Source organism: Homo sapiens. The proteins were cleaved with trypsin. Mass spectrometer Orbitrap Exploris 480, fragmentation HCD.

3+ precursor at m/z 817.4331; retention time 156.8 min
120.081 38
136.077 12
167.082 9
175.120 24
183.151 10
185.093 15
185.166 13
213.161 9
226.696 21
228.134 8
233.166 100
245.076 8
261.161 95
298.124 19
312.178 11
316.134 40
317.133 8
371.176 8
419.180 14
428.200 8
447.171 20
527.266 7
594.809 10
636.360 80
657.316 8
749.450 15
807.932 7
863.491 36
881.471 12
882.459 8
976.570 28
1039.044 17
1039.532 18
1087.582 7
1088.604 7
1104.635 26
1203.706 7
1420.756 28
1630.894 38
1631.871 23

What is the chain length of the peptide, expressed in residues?
Residue count: 21.

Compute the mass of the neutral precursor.
The neutral mass is 2449.277 Da, from (m/z − 1.00728) × 3.

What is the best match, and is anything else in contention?
LFLPSMMPIGC(+57.02)VQLNLPNLHR
Confidence in the match: 0.99

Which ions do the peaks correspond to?
y1+ +R (175.120), y2+ +H (312.178), y5+ +PNL (636.360), y6+ +L (749.450), y7+ +N (863.491), y8+ +L (976.570), y9+ +Q (1104.635), y10+ +V (1203.706), y12+ +GC(+57.02) (1420.756), y14+ +PI (1630.894), y15++ +M (881.471), y18++ +PSM (1039.044), b2+ +LF (261.161), b10+ (1087.582), a2+ (233.166), int(PS-H2O) (167.082), int(PS) (185.093), int(VQ) (228.134), int(PSM-H2O) (298.124), int(PSM) (316.134), int(PIGC(+57.02)) (428.200), int(PIGC(+57.02)V) (527.266), int(PSMMPI) (657.316), immonium F (120.081)

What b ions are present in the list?
b2 and b10.

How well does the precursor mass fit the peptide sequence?
Calculated m/z 817.4338 implies an error of -0.9 ppm.

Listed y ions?
y1, y2, y5, y6, y7, y8, y9, y10, y12, y14, y15 and y18.